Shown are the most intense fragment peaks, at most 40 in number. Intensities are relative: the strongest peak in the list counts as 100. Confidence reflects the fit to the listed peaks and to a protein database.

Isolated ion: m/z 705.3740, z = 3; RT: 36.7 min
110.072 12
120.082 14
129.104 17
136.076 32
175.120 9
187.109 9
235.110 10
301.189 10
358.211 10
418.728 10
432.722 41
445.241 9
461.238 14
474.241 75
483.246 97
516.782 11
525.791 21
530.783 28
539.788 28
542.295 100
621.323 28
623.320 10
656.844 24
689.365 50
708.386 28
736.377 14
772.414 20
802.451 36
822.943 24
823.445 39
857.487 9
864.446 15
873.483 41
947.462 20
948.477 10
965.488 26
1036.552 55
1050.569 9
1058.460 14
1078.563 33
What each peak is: 301.189 is y3 | 358.211 is y4 | 445.241 is y5 | 542.295 is y6 | 689.365 is y7 | 802.451 is y8 | 873.483 is y9 | 1036.552 is y10 | 736.377 is b6 | 432.722 is b7++ | 965.488 is b8 | 483.246 is b8++ | 1078.563 is b9 | 539.788 is b9++ | 621.323 is b10++ | 656.844 is b11++ | 129.104 is y1-H2O | 474.241 is b8-H2O++ | 530.783 is b9-H2O++ | 187.109 is a2 | 708.386 is a6 | 1050.569 is a9 | 235.110 is int YA | 110.072 is immonium H | 120.082 is immonium F | 136.076 is immonium Y
Suggested sequence: DVHRDLQTIYALFPSGPGK - 0.99
Chemical formula: C96H148N26O28
Theoretical neutral mass: 2113.0956 Da
Explained intensity: 79%
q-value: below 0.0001
Measured neutral mass: 2113.100 Da
Order not fixed by the main ion series: D1-L6, P17-K19

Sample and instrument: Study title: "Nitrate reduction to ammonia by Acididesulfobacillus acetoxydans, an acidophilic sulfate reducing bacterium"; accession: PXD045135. Species sampled: Acididesulfobacillus acetoxydans. Experimental condition: strain: DSM 29876; material: cells; medium: anoxic basal medium with glycerol and yeast extract; time: mid-exponential phase; treatment: nitrate as electron acceptor (20 mM nitrate). Protease for the digest: trypsin. Measured on Orbitrap Exploris 480 (HCD).